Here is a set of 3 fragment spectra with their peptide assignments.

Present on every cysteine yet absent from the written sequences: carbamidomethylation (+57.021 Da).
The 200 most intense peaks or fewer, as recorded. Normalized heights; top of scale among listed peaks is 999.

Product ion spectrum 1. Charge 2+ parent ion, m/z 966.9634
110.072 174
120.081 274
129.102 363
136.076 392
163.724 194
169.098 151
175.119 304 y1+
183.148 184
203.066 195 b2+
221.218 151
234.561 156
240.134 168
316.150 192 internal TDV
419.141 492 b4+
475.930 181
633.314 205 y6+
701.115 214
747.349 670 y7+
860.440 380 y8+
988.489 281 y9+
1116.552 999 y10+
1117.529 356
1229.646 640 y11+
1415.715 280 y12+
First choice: SDTDVWLQQLNAMAANR
Certainty: confident
Modified residues: none
Matched intensity: 61%
Bond coverage: 10 of 16

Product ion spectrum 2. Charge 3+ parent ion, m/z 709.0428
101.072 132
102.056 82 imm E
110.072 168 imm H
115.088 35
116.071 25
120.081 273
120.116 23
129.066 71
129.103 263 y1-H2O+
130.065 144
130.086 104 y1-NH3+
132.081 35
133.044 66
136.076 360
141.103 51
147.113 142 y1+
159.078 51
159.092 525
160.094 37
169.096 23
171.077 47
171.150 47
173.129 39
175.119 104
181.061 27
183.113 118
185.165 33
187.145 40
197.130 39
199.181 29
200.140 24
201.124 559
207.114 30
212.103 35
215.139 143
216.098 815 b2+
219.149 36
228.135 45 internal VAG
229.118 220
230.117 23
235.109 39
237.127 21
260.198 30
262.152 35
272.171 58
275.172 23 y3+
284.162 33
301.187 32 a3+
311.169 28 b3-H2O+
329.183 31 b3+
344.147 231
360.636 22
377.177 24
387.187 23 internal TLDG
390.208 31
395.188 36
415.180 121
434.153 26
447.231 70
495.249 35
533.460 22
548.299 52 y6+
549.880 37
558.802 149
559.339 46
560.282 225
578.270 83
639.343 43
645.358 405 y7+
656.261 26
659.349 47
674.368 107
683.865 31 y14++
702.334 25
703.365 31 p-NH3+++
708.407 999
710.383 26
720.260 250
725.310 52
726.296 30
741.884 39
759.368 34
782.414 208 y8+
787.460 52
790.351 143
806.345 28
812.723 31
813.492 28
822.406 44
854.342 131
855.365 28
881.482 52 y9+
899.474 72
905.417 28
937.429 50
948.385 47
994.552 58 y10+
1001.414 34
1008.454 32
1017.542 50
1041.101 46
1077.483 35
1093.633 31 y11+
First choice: TNITTLDGSEVLVHPSSVAGK
Certainty: confident
Modified residues: none
Matched intensity: 26%
Bond coverage: 11 of 20

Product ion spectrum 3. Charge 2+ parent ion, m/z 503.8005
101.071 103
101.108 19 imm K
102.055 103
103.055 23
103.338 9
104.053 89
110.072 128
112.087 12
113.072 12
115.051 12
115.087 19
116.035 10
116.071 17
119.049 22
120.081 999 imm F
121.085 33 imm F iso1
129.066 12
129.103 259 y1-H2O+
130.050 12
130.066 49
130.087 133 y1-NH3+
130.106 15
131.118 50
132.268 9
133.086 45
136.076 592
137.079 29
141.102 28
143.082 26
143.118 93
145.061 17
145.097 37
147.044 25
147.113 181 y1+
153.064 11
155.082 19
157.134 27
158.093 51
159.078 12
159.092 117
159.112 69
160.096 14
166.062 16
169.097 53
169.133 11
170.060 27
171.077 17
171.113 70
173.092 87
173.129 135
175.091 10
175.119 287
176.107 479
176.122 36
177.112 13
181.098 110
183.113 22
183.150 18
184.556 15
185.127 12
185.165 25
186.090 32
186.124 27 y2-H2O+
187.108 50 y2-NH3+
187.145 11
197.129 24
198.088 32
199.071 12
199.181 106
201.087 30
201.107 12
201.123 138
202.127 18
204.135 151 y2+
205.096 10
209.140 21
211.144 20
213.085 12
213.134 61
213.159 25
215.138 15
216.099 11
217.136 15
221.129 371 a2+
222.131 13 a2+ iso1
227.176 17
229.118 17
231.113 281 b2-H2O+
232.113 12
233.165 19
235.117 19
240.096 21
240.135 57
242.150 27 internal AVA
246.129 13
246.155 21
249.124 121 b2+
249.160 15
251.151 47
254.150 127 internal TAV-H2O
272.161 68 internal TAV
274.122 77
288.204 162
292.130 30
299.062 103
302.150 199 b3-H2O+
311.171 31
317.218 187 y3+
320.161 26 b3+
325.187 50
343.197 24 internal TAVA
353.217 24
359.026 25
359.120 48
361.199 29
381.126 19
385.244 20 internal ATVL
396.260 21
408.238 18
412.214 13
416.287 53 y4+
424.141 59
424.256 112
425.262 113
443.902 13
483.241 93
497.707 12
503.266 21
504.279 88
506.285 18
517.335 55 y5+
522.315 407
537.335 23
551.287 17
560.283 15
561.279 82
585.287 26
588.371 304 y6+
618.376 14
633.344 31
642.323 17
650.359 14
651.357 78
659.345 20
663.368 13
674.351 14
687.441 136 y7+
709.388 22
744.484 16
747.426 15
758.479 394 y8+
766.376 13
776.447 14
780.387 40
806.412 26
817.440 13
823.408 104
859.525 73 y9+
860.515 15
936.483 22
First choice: FTAVATVLGK
Certainty: confident
Modified residues: none
Matched intensity: 40%
Bond coverage: 9 of 9

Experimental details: Sampled organism(s): Trypanosoma brucei. enzyme=trypsin. The data come from Q Exactive. Fragments with a clear isotope pattern were recalculated as singly charged ions.